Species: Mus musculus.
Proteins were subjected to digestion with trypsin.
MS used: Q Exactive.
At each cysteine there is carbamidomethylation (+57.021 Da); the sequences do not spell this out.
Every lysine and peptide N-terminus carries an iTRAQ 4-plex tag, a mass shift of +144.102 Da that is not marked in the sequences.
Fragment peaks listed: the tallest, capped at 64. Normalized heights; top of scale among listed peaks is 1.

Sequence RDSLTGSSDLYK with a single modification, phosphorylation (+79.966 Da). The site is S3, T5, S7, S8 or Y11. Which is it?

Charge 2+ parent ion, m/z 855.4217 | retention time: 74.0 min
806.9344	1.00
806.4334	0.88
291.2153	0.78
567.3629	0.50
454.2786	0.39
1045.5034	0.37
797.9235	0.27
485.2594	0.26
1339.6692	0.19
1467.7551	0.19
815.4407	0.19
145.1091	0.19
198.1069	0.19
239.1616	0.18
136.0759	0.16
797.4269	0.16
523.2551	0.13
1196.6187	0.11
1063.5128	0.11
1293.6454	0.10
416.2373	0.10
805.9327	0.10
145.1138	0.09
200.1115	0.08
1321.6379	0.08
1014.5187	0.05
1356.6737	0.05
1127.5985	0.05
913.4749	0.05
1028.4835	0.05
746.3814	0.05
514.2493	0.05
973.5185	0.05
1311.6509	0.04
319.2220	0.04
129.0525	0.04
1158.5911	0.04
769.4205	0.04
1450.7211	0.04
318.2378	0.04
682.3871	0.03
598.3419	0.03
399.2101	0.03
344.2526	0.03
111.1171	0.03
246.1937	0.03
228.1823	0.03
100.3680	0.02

The position is S3, as in RDS[+79.9663]LTGSSDLYK. It is S3, and not T5, that fits y(8) at 1014.5187 and y(9) at 1127.5985. Ion(s) y(7) at 913.4749, y(8) at 1014.5187 and y(9) at 1127.5985: match for S3, no match for S7. What is seen for y(7) at 913.4749, y(8) at 1014.5187 and y(9) at 1127.5985 fits S3 and does not fit S8.

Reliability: firm
Annotated peaks: imm Y at 136.0759; whole tag at 145.1091; y(1) at 291.2153; b(2)-NH3 at 399.2101; b(2) at 416.2373; y(2) at 454.2786; b(3)-H3PO4 at 485.2594; b(9)-H3PO4^2+ at 523.2551; y(3) at 567.3629; b(4)-H3PO4 at 598.3419; y(4) at 682.3871; y(5) at 769.4205; precursor-H3PO4^2+ at 806.4334; precursor-H3PO4^2+ iso1 at 806.9344; y(7) at 913.4749; y(8) at 1014.5187; b(9)-H3PO4 at 1045.5034; y(9) at 1127.5985; b(10)-H3PO4 at 1158.5911; y(10)-H3PO4 at 1196.6187; y(11)-H3PO4 at 1311.6509